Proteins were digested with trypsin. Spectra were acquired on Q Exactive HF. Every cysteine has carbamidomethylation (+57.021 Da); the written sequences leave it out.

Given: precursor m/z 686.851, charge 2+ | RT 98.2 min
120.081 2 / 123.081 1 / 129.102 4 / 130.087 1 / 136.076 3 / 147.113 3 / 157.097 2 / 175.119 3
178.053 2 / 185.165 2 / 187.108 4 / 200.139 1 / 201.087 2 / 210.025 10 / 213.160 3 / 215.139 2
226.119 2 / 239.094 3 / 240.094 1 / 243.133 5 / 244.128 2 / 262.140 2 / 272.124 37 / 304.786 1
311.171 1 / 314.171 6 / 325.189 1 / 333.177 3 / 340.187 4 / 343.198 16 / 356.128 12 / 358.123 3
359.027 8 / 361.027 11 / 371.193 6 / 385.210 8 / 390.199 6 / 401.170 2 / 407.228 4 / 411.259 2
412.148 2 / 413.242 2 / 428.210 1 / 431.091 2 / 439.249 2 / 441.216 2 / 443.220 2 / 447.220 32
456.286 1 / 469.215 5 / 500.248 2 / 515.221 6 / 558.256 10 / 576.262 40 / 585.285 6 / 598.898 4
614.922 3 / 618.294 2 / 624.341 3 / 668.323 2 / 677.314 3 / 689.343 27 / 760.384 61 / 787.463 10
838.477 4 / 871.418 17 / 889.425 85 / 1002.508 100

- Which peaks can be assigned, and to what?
  y1 +K	147.113
y2 +D	262.140
y3 +A	333.177
y4 +G	390.199
y5 +G	447.220
y6 +E	576.262
y7 +I	689.343
y8 +A	760.384
y9 +E	889.425
y10 +L	1002.508
b2 +VG	157.097
b3 +D	272.124
b4 +V	371.193
y1-NH3	130.087
y6-H2O	558.256
y9-H2O	871.418
a2	129.102
a3	244.128
a4	343.198
int(VL-CO)	185.165
int(EA)	201.087
int(VL)	213.160
int(LE-CO)	215.139
int(LE)	243.133
int(LEA)	314.171
int(GDVL)	385.210
int(VLEA)	413.242

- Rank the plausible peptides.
  VGDVLEAIEGGADK, very strong, 99%

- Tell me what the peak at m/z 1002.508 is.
  m/z 1002.508 corresponds to y10, i.e. the last 10 residues (LEAIEGGADK), charge 1+.

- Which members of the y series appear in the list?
  y1, y2, y3, y4, y5, y6, y7, y8, y9 and y10.